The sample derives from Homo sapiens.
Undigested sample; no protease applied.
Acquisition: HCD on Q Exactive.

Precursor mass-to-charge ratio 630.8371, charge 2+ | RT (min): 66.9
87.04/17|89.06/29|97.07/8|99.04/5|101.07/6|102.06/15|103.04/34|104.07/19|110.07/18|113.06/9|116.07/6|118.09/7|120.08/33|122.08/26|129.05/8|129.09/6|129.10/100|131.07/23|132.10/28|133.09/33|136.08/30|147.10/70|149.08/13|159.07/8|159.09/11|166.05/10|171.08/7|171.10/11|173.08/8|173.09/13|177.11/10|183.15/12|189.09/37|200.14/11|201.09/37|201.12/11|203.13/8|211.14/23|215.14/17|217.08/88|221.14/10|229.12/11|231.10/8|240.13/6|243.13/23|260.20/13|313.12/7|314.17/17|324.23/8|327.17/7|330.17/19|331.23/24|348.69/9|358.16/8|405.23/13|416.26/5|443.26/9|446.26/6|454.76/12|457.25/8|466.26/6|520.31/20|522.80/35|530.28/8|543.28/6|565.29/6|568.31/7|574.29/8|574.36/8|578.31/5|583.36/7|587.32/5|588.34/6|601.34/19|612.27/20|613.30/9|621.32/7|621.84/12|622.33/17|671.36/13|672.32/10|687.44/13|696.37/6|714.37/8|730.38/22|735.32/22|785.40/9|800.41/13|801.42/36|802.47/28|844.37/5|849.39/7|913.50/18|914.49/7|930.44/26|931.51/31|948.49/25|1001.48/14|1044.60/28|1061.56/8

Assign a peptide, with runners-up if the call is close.
SELEDLKDAKL - firm, 99%

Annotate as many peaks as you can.
b2 217.08 | a2 189.09 | y9++ 522.80 | y8 931.51 | y7 802.47 | y9 1044.60 | y1 132.10 | b8 930.44 | y3 331.23 | b3 330.17 | y8-H2O 913.50 | prec-NH3++ 622.33 | imm E 102.06 | b9 1001.48 | y2 260.20 | y6 687.44 | prec-H2O++ 621.84 | internal KDAK 443.26 | y8-H2O++ 457.25 | internal LED 358.16 | y5 574.36 | y8-NH3 914.49 | b10++ 565.29 | y8++ 466.26 | y4 446.26 | y10++ 587.32 | y10-H2O++ 578.31

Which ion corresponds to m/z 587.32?
m/z 587.32 is labelled y10++, which refers to the last 10 residues (ELEDLKDAKL), charge 2+.

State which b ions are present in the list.
b2, b3, b8, b9 and b10.